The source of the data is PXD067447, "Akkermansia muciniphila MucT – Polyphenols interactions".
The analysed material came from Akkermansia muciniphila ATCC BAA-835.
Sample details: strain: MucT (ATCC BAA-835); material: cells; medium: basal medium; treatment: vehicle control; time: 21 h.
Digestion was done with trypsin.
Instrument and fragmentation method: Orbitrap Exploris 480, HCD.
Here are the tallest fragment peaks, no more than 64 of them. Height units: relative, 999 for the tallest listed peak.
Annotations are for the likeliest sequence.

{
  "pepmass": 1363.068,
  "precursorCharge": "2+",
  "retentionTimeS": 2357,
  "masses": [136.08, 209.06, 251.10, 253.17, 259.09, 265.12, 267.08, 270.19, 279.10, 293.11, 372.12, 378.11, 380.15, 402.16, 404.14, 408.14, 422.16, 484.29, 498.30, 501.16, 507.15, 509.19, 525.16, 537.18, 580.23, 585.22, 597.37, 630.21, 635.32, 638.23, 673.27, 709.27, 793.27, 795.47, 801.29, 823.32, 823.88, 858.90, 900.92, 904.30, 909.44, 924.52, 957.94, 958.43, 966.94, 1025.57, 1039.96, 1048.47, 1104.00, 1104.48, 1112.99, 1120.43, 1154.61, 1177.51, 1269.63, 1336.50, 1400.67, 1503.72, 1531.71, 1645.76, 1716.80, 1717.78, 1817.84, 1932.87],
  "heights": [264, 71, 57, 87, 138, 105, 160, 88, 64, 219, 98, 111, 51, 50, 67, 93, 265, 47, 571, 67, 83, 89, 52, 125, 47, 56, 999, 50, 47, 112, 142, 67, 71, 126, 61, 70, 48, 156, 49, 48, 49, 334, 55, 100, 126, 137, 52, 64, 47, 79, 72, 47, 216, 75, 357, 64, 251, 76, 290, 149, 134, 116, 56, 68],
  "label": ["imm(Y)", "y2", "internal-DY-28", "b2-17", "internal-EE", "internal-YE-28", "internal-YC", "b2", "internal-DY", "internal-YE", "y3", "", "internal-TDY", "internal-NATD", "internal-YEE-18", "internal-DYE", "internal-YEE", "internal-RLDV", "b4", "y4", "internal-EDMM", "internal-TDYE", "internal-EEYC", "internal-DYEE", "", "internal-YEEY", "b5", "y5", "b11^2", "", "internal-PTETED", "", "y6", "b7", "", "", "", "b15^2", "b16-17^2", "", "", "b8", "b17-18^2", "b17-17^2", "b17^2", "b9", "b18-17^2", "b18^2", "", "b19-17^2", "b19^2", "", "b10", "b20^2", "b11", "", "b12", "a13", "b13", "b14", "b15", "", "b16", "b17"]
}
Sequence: IRLDVPTETEDMMNATDYEEYCS
ID confidence: 0.99
PTMs: none | Share of listed intensity explained: 89% | Bond coverage: 18 of 22 | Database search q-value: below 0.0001 | Taxon: Akkermansia muciniphila | Measured neutral mass: 2724.121 Da